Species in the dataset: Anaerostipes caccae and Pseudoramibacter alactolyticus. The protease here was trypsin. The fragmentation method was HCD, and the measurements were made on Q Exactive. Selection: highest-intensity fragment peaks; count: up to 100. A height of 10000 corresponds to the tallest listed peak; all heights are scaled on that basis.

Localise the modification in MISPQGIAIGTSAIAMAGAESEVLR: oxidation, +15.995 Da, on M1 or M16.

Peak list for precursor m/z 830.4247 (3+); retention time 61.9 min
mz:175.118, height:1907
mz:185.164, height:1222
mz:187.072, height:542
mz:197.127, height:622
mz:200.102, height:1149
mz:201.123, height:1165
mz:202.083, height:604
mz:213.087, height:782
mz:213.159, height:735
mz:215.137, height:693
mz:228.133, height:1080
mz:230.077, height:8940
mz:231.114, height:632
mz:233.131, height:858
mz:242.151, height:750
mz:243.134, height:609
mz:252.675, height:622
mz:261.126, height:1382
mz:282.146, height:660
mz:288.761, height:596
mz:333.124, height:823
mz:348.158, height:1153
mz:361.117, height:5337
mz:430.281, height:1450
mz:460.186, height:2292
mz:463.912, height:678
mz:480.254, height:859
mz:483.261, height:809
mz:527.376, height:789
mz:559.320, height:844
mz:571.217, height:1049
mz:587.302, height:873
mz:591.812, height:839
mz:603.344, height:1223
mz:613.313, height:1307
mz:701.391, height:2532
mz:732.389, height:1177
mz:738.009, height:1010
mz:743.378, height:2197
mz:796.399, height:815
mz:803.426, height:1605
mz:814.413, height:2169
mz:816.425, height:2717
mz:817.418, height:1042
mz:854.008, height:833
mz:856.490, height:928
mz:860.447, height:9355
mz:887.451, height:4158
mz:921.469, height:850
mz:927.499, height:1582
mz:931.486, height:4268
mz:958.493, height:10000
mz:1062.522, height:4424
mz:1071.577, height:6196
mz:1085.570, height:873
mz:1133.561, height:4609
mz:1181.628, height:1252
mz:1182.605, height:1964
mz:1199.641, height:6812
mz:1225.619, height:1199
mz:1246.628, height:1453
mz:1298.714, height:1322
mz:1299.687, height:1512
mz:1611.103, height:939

Modification at M1 explains y10 at 1062.522, y22^2+ at 1071.577 and y11 at 1133.561; modification at M16 does not. Site assignment: M1 (M(ox)ISPQGIAIGTSAIAMAGAESEVLR).

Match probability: 0.90
Annotated peaks:
y1 175.118
y5 603.344
y6 732.389
y7 803.426
y8 860.447
y9 931.486
y10 1062.522
y11 1133.561
y12 1246.628
y22^2+ 1071.577
b2 261.126
b3 348.158
b7 743.378
b8 814.413
b9 927.499
b11 1085.570
y13-H2O 1299.687
b2-CH4SO 197.127
b8-H2O 796.399
b13-H2O 1225.619
a2 233.131
int AGA 200.102
int GIA 242.151